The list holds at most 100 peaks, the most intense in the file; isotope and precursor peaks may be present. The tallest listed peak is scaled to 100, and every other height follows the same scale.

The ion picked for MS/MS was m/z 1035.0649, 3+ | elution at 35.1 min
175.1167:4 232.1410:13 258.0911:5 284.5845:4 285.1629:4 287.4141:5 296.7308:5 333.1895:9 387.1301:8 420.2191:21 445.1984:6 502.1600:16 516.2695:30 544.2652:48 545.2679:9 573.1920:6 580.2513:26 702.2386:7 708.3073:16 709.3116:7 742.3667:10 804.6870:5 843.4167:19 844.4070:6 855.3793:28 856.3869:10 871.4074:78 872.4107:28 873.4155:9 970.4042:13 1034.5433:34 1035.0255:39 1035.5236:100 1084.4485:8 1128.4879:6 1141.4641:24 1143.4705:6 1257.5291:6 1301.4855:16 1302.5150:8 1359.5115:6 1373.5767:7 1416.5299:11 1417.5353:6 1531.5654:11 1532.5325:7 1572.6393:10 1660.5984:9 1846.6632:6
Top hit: RQC[+57.0215]VPTEPC[+57.0215]EDAEDDC[+57.0215]GNDFQC[+57.0215]STGR - almost certain
Formula: C119H183N39O51S4 | Calculated mass: 3102.1808 Da | Mass error: -2.6 ppm | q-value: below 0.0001 | Source protein: Complement component C9 (C9, P02748) | Taxon: Homo sapiens | Residues the ladder does not order: R1-Q2, P5-T6, P8-C9, D11-A12
Peak assignments: 175.1167 is y1; 232.1410 is y2; 333.1895 is y3; 420.2191 is y4; 580.2513 is y5; 708.3073 is y6; 855.3793 is y7; 970.4042 is y8; 1084.4485 is y9; 1141.4641 is y10; 1301.4855 is y11; 1416.5299 is y12; 1531.5654 is y13; 1660.5984 is y14; 1846.6632 is y16; 285.1629 is b2; 445.1984 is b3; 544.2652 is b4; 742.3667 is b6; 871.4074 is b7; 1128.4879 is b9; 1257.5291 is b10; 1572.6393 is b13; 516.2695 is a4; 843.4167 is a7; 258.0911 is int(PC[+57.0215]); 387.1301 is int(EPC[+57.0215]); 502.1600 is int(PC[+57.0215]ED); 702.2386 is int(PC[+57.0215]EDAE); 545.2679 is b4 isotope; 709.3116 is y6 isotope; 856.3869 is y7 isotope; 872.4107 is b7 isotope; 873.4155 is b7 2nd isotope; 1417.5353 is y12 isotope

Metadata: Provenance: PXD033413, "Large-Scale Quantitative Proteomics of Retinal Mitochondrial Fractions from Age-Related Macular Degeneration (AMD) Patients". Sample from Homo sapiens. Conditions of this sample: material: retinal pigment epithelium, organelle-enriched fraction; clinical group: early AMD (Minnesota Grading System stage 2). The enzyme used for digestion was trypsin. The instrument was Orbitrap Fusion Lumos.